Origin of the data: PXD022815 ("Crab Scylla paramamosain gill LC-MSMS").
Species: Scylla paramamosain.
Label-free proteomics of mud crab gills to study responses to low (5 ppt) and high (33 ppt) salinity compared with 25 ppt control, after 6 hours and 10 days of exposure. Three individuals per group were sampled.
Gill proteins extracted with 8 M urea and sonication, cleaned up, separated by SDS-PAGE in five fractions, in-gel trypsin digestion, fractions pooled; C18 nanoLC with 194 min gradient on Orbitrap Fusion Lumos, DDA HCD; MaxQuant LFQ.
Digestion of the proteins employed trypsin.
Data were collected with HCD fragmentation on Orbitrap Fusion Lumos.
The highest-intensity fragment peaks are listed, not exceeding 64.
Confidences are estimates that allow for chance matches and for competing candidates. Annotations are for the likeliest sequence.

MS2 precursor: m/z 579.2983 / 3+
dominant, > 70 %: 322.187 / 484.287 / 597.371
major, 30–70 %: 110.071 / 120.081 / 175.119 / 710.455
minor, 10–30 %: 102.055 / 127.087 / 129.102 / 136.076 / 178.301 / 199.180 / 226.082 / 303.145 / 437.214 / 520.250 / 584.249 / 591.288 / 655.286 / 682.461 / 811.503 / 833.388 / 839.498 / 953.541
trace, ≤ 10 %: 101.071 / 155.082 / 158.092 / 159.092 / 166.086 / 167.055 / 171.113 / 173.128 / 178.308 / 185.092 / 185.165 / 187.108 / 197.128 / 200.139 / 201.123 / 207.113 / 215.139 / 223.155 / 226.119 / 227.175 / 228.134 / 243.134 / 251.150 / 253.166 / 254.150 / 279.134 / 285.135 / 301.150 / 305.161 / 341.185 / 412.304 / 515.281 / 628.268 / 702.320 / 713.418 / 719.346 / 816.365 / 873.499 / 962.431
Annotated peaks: imm. Q (101.07), imm. E (102.06), imm. F (120.08), b2-NH3++ (127.09), y1-NH3 (158.09), y1 (175.12), int(IL-CO) (199.18), int(LE-CO) (215.14), int(IL) (227.18), int(LE) (243.13), b2-NH3 (253.17), y2-NH3 (305.16), y2 (322.19), y3 (437.21), b4 (484.29), y4-CH4SO (520.25), y4 (584.25), y5-CH4SO (591.29), b5 (597.37), y5 (655.29), a6 (682.46), b6 (710.46), y6-CH4SO (719.35), a7 (811.50), y7-CH4SO (833.39), b7 (839.50), b8 (953.54), y8-CH4SO (962.43)
Putative peptide: IRVDILENQAM(ox)DFR
Assignment confidence: 0.99
Modifications: oxidation on M11 | Precursor mass error: +0.4 ppm | Share of listed intensity explained: 64% | Backbone bonds with an ion: 10 of 13 | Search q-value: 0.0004 | Observed mass: 1734.873 Da